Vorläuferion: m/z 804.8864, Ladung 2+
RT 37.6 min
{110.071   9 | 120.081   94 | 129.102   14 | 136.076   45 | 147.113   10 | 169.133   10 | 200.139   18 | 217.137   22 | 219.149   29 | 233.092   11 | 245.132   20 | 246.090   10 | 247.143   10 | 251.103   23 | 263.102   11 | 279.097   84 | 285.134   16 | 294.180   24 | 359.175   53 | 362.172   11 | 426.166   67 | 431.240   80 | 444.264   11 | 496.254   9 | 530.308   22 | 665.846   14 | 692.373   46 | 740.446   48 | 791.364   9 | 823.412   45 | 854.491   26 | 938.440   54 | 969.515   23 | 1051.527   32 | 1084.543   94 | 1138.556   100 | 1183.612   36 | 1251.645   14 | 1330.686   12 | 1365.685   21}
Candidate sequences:
- YDFVDDNPLVHFK - 0.90
Modifications: none; Elemental formula: C76H105N17O22; Explained intensity: 62%; Bond coverage: 10 of 12; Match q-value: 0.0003; Source protein: Acetyl-CoA hydrolase/transferase (Celly_2056, F0REA3); Position in protein: 269-281; Residues the ladder does not order: Y1-D2, P8-L9
Peak assignments:
{110.071   9 "immonium H" | 120.081   94 "immonium F" | 129.102   14 "y1-H2O" | 136.076   45 "immonium Y" | 147.113   10 "y1" | 169.133   10 "?" | 200.139   18 "?" | 217.137   22 "?" | 219.149   29 "internal FV-CO" | 233.092   11 "?" | 245.132   20 "?" | 246.090   10 "?" | 247.143   10 "internal FV" | 251.103   23 "a2" | 263.102   11 "internal DF" | 279.097   84 "b2" | 285.134   16 "internal HF" | 294.180   24 "y2" | 359.175   53 "?" | 362.172   11 "internal DFV" | 426.166   67 "b3" | 431.240   80 "y3" | 444.264   11 "?" | 496.254   9 "?" | 530.308   22 "y4" | 665.846   14 "y11++" | 692.373   46 "?" | 740.446   48 "y6" | 791.364   9 "?" | 823.412   45 "?" | 854.491   26 "y7" | 938.440   54 "?" | 969.515   23 "y8" | 1051.527   32 "?" | 1084.543   94 "y9" | 1138.556   100 "?" | 1183.612   36 "y10" | 1251.645   14 "?" | 1330.686   12 "y11" | 1365.685   21 "?"}

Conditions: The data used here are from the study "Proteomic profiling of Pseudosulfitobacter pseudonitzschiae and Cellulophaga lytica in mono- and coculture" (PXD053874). The study's record names Cellulophaga lytica and Pseudosulfitobacter pseudonitzschiae. Experimental condition: material: cells from agar colonies; medium: RMAR agar (1.2% agar). Cleaved with trypsin. The instrument in this experiment was Orbitrap Exploris 480; ions were fragmented by HCD.